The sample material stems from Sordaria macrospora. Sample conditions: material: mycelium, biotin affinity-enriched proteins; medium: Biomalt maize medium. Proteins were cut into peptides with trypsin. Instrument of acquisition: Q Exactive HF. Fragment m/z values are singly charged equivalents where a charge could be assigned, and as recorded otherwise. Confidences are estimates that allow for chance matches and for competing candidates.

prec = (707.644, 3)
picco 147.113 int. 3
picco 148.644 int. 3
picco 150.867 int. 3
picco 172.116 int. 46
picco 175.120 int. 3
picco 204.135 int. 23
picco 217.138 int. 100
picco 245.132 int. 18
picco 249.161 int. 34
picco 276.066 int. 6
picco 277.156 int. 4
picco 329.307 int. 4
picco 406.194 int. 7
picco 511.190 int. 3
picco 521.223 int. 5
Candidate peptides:
1. MIYIC[+57.0215]DSMTDKELDSDGK - high
PTMs: carbamidomethylation on C5
Calculated monoisotopic mass: 2119.9112 Da
Matched intensity: 76%
Cleavages seen: 5 of 17
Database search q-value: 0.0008
Protein: Signal recognition particle 54 kDa protein (SMACR_05070, A0A8S8ZRL2)
Position in protein: 373-390
Species: Sordaria macrospora
Measured neutral mass: 2119.910 Da
Stretches of unproven order: M1-I2, Y3-L13, S15-D16
Ions assigned: 147.113 [y(1)]; 204.135 [y(2)]; 406.194 [y(4)]; 521.223 [y(5)]; 245.132 [b(2)]; 217.138 [a(2)]; 249.161 [IY-CO internal]; 276.066 [C[+57.0215]D internal]; 277.156 [IY internal]